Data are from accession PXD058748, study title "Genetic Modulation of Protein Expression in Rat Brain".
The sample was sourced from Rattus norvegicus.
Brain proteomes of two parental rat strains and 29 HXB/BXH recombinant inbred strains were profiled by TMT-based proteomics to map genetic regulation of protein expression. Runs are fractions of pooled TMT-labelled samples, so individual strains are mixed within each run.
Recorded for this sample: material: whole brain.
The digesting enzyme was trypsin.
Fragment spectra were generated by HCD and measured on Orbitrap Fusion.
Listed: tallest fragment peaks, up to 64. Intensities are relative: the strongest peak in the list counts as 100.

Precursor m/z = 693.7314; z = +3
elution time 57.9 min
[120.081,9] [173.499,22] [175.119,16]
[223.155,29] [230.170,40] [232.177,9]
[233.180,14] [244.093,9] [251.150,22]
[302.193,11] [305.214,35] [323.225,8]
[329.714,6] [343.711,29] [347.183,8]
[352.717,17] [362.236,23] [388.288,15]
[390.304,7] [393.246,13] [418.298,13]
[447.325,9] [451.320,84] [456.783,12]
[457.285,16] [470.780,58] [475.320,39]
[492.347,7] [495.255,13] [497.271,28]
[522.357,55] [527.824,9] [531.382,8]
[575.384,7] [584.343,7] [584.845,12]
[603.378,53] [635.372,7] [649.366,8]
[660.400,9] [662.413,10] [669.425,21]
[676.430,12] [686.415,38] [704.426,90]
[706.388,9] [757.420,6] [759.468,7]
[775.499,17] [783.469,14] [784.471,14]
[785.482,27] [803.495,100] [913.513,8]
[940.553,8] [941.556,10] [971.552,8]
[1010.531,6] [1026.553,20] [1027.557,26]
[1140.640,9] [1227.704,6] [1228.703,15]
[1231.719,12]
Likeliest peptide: (tmtpro)-GLQTVHINENFAK(tmtpro) [very strong]
Theoretical neutral mass: 2078.1770 Da; Precursor error: -2.2 ppm; Share of listed intensity explained: 64%; Cleavages seen: 12 of 12; Organism: Rattus norvegicus; Precursor neutral mass: 2078.172 Da; Residues the ladder does not order: none
Assigned peaks:
[120.081,9] [F immonium] [173.499,22] [?] [175.119,16] [?]
[223.155,29] [internal-HI-CO] [230.170,40] [?] [232.177,9] [?]
[233.180,14] [?] [244.093,9] [internal-NE] [251.150,22] [internal-HI]
[302.193,11] [?] [305.214,35] [tag ion] [323.225,8] [?]
[329.714,6] [?] [343.711,29] [?] [347.183,8] [?]
[352.717,17] [?] [362.236,23] [b1] [388.288,15] [?]
[390.304,7] [?] [393.246,13] [?] [418.298,13] [?]
[447.325,9] [a2] [451.320,84] [y1] [456.783,12] [?]
[457.285,16] [?] [470.780,58] [b6++] [475.320,39] [b2]
[492.347,7] [?] [495.255,13] [?] [497.271,28] [?]
[522.357,55] [y2] [527.824,9] [?] [531.382,8] [?]
[575.384,7] [a3] [584.343,7] [b8++] [584.845,12] [?]
[603.378,53] [b3] [635.372,7] [?] [649.366,8] [?]
[660.400,9] [?] [662.413,10] [?] [669.425,21] [y3]
[676.430,12] [a4] [686.415,38] [b4-H2O] [704.426,90] [b4]
[706.388,9] [?] [757.420,6] [?] [759.468,7] [?]
[775.499,17] [a5] [783.469,14] [y4] [784.471,14] [?]
[785.482,27] [b5-H2O] [803.495,100] [b5] [913.513,8] [?]
[940.553,8] [b6] [941.556,10] [b6 13C] [971.552,8] [?]
[1010.531,6] [?] [1026.553,20] [y6] [1027.557,26] [y6 13C]
[1140.640,9] [?] [1227.704,6] [?] [1228.703,15] [?]
[1231.719,12] [?]